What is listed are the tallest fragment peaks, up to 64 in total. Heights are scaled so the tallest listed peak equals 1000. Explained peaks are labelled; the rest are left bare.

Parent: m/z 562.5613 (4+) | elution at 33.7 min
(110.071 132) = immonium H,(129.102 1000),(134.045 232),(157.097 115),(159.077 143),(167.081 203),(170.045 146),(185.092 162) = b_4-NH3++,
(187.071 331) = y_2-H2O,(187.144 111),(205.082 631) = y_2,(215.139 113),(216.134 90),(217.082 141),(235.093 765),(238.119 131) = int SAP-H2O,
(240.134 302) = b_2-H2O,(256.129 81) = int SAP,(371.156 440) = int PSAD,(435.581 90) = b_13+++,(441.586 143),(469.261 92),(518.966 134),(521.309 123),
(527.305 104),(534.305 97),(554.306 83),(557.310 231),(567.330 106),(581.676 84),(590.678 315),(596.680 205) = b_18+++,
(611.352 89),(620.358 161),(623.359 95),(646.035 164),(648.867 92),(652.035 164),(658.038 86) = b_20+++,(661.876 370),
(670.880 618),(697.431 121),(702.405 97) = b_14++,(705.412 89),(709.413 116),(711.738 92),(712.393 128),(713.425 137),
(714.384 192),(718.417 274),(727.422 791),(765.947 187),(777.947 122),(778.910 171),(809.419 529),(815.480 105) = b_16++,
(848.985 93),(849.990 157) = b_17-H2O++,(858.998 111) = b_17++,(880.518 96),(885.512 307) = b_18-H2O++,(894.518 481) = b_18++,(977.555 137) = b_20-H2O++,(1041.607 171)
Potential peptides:
  EKAGAHLQGGAKRVIISAPSADA [90%]
Chemical formula: C96H163N31O31
Error: +1.3 ppm
Explained intensity: 29%
Backbone bonds with an ion: 7 of 22
Observed mass: 2246.216 Da

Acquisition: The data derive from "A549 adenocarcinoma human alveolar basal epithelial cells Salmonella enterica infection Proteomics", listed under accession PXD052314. Species in the dataset: Escherichia coli and Homo sapiens. The sample: strain: A549; material: cells. The experiment did not involve protease digestion of the sample. Mass spectrometer: Orbitrap Exploris 480. Fragmentation method: HCD.